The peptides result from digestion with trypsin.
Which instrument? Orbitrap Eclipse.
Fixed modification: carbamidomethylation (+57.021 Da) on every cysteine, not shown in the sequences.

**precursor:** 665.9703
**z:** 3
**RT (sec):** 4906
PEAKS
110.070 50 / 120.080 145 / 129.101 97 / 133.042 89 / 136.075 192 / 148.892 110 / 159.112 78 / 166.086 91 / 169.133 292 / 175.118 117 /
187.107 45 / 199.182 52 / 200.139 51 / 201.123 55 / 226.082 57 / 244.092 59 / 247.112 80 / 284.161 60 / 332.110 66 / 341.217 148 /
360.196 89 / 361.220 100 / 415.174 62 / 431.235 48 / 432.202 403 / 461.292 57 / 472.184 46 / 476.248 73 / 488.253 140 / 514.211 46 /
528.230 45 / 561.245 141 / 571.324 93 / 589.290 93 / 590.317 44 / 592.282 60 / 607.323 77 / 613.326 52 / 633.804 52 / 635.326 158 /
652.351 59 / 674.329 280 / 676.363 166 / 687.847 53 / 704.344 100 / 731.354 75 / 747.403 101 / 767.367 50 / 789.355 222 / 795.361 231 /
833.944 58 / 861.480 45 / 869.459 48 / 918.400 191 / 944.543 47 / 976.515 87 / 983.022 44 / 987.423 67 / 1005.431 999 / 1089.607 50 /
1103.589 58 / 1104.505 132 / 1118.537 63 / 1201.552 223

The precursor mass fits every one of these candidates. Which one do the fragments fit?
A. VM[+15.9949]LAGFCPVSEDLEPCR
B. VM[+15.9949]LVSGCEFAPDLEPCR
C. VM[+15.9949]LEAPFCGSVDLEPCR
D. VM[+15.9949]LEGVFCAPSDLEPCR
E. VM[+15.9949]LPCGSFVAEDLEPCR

VM[+15.9949]LAGFCPVSEDLEPCR (A). Matched b and y fragment ions: 15 for A, 8 for B, 7 for C, 7 for D and 8 for E.

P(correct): 99%
Labelled peaks: 120.080 (imm. F), 133.042 (imm. C(cam)), 159.112 (internal VS-CO), 175.118 (y1), 187.107 (internal VS), 247.112 (b2), 284.161 (internal PVS), 332.110 (internal SED), 360.196 (b3), 415.174 (y3-NH3), 431.235 (b4), 432.202 (y3), 488.253 (b5), 528.230 (internal PVSED), 561.245 (y4), 571.324 (b6-CH4SO), 635.326 (b6), 674.329 (y5), 731.354 (b7-CH4SO), 789.355 (y6), 795.361 (b7), 918.400 (y7), 987.423 (y8-H2O), 1005.431 (y8), 1104.505 (y9), 1201.552 (y10)
Probably co-isolated: ENYTIM[+15.9949]HLDLASLDSVR (3+), giving 244.092 (b2), 361.220 (y3), 476.248 (y4), 676.363 (y6), 747.403 (y7)